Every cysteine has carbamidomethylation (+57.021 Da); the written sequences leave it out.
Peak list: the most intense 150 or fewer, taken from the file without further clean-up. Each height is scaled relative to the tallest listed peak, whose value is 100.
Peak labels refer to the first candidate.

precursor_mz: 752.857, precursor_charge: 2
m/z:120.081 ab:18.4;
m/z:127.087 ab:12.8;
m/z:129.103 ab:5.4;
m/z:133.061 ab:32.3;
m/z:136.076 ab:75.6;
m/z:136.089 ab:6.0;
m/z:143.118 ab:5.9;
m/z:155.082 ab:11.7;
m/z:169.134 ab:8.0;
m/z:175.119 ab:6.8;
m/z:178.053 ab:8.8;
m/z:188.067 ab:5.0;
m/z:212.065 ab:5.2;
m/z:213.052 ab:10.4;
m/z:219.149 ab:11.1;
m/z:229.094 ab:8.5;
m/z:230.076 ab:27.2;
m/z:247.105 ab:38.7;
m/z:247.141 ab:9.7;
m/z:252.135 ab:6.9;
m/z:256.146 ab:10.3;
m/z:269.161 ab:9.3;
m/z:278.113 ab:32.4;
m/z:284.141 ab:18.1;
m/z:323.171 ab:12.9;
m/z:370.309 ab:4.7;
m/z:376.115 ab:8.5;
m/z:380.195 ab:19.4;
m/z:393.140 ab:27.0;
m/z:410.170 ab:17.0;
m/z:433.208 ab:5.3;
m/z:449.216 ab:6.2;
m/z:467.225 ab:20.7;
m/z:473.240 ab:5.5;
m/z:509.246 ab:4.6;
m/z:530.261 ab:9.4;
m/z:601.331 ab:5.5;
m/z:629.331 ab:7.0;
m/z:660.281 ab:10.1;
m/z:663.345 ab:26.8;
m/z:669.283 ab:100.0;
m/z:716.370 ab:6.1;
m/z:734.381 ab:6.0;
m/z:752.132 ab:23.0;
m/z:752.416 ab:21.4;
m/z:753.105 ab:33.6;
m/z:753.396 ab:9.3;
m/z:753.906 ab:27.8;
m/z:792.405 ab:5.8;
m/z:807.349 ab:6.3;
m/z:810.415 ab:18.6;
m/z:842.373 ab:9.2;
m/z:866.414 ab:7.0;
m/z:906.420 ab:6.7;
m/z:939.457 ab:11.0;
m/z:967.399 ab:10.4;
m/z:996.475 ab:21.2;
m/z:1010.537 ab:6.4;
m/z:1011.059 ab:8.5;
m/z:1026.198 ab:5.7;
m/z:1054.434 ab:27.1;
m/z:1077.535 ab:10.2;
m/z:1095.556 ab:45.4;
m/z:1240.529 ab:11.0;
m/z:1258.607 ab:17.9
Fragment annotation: 133.061 y1, 247.105 y2, 410.170 y3, 842.373 y7, 155.082 b2, 252.135 b3, 380.195 b4, 467.225 b5, 663.345 b7, 810.415 b8, 939.457 b9, 996.475 b10, 1095.556 b11, 1258.607 b12, 229.094 y2-H2O, 230.076 y2-NH3, 393.140 y3-NH3, 449.216 b5-H2O, 792.405 b8-H2O, 1077.535 b11-H2O, 127.087 a2, 278.113 internal YN, 323.171 internal PPQ, 433.208 internal VFEG, 473.240 internal PVFE, 530.261 internal PVFEG, 629.331 internal PVFEGV, 120.081 Imm-F, 136.076 Imm-Y
Putative peptide: GPPQSPVFEGVYNN
How sure: near certain
Chemical formula: C68H97N17O22 | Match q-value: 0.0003 | Protein match: Ataxin-2-like protein (ATXN2L, Q8WWM7) | Observed mass: 1503.699 Da | Order taken from the database: G1-P2, P6-V7

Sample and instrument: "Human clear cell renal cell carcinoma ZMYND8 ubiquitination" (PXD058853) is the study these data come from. The biological source of the sample is Homo sapiens. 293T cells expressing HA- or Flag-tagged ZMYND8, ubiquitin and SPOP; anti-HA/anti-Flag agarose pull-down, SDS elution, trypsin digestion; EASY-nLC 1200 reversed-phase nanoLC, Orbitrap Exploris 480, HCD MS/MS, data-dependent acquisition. Experimental condition: strain: HEK293T; material: cell lysate immunoprecipitate; genotype: overexpression of tagged ZMYND8, ubiquitin and SPOP. The digestion used trypsin. The software merged each recognised isotope cluster into one peak at charge 1.